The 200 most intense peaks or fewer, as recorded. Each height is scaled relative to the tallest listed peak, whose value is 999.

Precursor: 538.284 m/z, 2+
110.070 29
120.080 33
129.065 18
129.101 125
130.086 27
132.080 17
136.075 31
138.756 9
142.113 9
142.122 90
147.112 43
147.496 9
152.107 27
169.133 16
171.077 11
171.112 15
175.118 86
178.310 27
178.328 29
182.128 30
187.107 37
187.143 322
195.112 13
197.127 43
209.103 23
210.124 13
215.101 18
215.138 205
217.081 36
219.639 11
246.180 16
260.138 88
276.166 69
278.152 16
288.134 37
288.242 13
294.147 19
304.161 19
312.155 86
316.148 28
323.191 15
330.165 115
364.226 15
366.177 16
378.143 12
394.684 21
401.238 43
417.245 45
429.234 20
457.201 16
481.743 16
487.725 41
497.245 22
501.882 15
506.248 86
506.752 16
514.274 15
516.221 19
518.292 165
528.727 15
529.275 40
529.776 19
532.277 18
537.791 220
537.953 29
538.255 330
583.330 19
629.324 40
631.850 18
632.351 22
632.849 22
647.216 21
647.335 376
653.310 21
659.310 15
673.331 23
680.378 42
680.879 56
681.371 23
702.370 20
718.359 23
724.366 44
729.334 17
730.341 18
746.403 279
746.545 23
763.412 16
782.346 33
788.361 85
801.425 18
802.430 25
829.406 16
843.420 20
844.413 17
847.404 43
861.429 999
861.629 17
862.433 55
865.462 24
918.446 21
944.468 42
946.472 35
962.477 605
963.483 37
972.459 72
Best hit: ITDVETLER, very strong
Elemental formula: C45H78N12O18
Matched intensity: 59%
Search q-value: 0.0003
Neutral mass: 1074.553 Da
Order not shown by the fragments: none
Marked peaks: 861.43 [y7+] | 962.48 [y8+] | 647.34 [y5+] | 187.14 [a2+] | 746.40 [y6+] | 215.14 [b2+] | 518.29 [y4+] | 330.17 [b3+] | 175.12 [y1+] | 312.16 [b3-H2O+] | 862.43 [y7+ M+1] | 417.25 [y3+] | 197.13 [b2-H2O+] | 401.24 [a4+] | 944.47 [y8-H2O+] | 629.32 [y5-H2O+] | 529.28 [prec-H2O++] | 963.48 [y8+ M+1] | 187.11 [internal DV-CO] | 217.08 [internal TD] | 316.15 [internal TDV] | 843.42 [y7-H2O+] | 429.23 [b4+] | 529.78 [prec-H2O++ M+1] | 304.16 [y2+] | 215.10 [internal DV] | 481.74 [y8++]

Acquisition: The study's record names Yarrowia lipolytica and Rhodotorula toruloides. Sample details: strain: IFO0880; material: cells; method: label-free data-dependent acquisition, Orbitrap Fusion Lumos. The digesting enzyme was trypsin. The method of fragmentation was HCD.